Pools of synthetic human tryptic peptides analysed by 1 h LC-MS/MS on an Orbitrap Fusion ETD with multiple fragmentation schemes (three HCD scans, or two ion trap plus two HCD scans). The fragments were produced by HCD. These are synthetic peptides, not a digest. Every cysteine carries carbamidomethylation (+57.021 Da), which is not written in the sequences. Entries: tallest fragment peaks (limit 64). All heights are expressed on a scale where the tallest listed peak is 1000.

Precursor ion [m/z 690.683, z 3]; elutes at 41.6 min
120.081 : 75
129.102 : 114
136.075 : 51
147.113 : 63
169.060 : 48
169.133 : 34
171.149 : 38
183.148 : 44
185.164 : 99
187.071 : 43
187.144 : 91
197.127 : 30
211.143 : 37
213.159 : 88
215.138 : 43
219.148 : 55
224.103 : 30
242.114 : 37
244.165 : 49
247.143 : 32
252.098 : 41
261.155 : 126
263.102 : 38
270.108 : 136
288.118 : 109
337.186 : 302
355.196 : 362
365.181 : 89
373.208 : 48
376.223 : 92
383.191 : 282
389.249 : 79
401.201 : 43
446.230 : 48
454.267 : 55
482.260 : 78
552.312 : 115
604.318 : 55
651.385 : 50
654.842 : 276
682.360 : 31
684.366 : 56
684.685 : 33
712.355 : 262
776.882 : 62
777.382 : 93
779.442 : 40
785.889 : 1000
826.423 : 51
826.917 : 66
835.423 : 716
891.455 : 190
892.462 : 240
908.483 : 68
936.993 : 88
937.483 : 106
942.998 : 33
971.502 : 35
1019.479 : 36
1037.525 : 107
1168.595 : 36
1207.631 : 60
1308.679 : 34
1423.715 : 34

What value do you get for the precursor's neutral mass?
The m/z less the proton mass (1.00728), all multiplied by 3, is 2069.027 Da.

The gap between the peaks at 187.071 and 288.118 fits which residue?
Gap of 101.047 observed, consistent with residue mass 101.048 for threonine (T).

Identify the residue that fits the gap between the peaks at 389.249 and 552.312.
Peak-to-peak difference 163.063; matches tyrosine (Y), residue mass 163.063.

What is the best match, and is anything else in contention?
{"EGTIVFDTGLEEQVYKNK": 0.99}

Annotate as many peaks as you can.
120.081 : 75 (Imm-F)
129.102 : 114 (y1-H2O)
136.075 : 51 (Imm-Y)
147.113 : 63 (y1)
169.060 : 48 (b2-H2O)
169.133 : 34 (n/a)
171.149 : 38 (n/a)
183.148 : 44 (n/a)
185.164 : 99 (int IV-CO)
187.071 : 43 (b2)
187.144 : 91 (int TI-CO)
197.127 : 30 (int TI-H2O)
211.143 : 37 (n/a)
213.159 : 88 (int IV)
215.138 : 43 (int TI)
219.148 : 55 (int VF-CO)
224.103 : 30 (n/a)
242.114 : 37 (n/a)
244.165 : 49 (n/a)
247.143 : 32 (int VF)
252.098 : 41 (n/a)
261.155 : 126 (y2)
263.102 : 38 (int FD)
270.108 : 136 (b3-H2O)
288.118 : 109 (b3)
337.186 : 302 (n/a)
355.196 : 362 (n/a)
365.181 : 89 (n/a)
373.208 : 48 (a4)
376.223 : 92 (n/a)
383.191 : 282 (b4-H2O)
389.249 : 79 (y3)
401.201 : 43 (b4)
446.230 : 48 (y7-NH3^2)
454.267 : 55 (n/a)
482.260 : 78 (b5-H2O)
552.312 : 115 (y4)
604.318 : 55 (y10^2)
651.385 : 50 (y5)
654.842 : 276 (y11^2)
682.360 : 31 (n/a)
684.366 : 56 (n/a)
684.685 : 33 (parent-H2O^3)
712.355 : 262 (y12^2)
776.882 : 62 (y13-H2O^2)
777.382 : 93 (y13-NH3^2)
779.442 : 40 (y6)
785.889 : 1000 (y13^2)
826.423 : 51 (y14-H2O^2)
826.917 : 66 (y14-NH3^2)
835.423 : 716 (y14^2)
891.455 : 190 (y7-NH3)
892.462 : 240 (n/a)
908.483 : 68 (y7)
936.993 : 88 (n/a)
937.483 : 106 (n/a)
942.998 : 33 (n/a)
971.502 : 35 (n/a)
1019.479 : 36 (n/a)
1037.525 : 107 (y8)
1168.595 : 36 (n/a)
1207.631 : 60 (y10)
1308.679 : 34 (y11)
1423.715 : 34 (y12)

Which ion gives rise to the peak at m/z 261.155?
That peak, m/z 261.155, is y2: the last 2 residues (NK), charge 1+.